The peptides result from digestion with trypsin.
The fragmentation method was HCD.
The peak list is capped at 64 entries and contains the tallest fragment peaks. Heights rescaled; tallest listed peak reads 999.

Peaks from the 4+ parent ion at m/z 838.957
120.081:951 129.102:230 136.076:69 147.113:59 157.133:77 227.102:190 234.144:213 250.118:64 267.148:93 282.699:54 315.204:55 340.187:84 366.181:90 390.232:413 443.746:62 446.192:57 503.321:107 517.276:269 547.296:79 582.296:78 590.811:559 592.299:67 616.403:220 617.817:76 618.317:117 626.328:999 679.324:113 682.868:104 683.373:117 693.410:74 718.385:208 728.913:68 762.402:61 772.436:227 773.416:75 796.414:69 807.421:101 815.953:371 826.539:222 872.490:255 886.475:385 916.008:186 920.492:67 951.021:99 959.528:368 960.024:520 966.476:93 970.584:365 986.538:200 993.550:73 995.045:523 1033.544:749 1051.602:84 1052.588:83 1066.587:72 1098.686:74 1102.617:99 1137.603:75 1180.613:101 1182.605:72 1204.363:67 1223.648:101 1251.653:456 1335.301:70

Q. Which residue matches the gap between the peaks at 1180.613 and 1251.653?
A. Between the peaks lies a gap of 71.040, matching alanine (A), for which the residue mass is 71.037.

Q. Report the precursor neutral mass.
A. It is 3351.799 Da, since (m/z − 1.00728) × 4 gives that value.

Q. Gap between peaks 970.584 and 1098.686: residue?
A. The spacing of 128.102 matches lysine (K), whose residue mass is 128.095.

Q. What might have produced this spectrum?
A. NYIRPEIFFALASSLSSASAEKGSPILLGVSK
Assignment confidence: 99%
Close rivals: none in contention

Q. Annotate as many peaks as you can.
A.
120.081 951 immonium F
129.102 230 y1-H2O+
136.076 69 immonium Y
147.113 59 y1+
157.133 77 ?
227.102 190 int. PE
234.144 213 y2+
250.118 64 a2+
267.148 93 ?
282.699 54 ?
315.204 55 y3-H2O+
340.187 84 int. PEI
366.181 90 int. FFA
390.232 413 y4+
443.746 62 b7++
446.192 57 ?
503.321 107 y5+
517.276 269 b8++
547.296 79 b4+
582.296 78 b9-NH3++
590.811 559 b9++
592.299 67 ?
616.403 220 y6+
617.817 76 b10-NH3++
618.317 117 ?
626.328 999 b10++
679.324 113 ?
682.868 104 b11++
683.373 117 b11++ M+1
693.410 74 y14++
718.385 208 b12++
728.913 68 y15++
762.402 61 ?
772.436 227 y16++
773.416 75 ?
796.414 69 b14-H2O++
807.421 101 ?
815.953 371 y17++
826.539 222 y8+
872.490 255 y18++
886.475 385 b7+
916.008 186 y19++
920.492 67 ?
951.021 99 y20-NH3++
959.528 368 y20++
960.024 520 y20++ M+1
966.476 93 ?
970.584 365 y10+
986.538 200 y21-NH3++
993.550 73 ?
995.045 523 y21++
1033.544 749 b8+
1051.602 84 ?
1052.588 83 ?
1066.587 72 ?
1098.686 74 y11+
1102.617 99 ?
1137.603 75 ?
1180.613 101 b9+
1182.605 72 ?
1204.363 67 ?
1223.648 101 a10+
1251.653 456 b10+
1335.301 70 ?

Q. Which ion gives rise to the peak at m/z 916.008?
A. The ion y19++ accounts for m/z 916.008: the last 19 residues (SLSSASAEKGSPILLGVSK), charge 2+.

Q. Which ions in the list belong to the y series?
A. y1, y2, y4, y5, y6, y8, y10, y11, y14, y15, y16, y17, y18, y19, y20 and y21.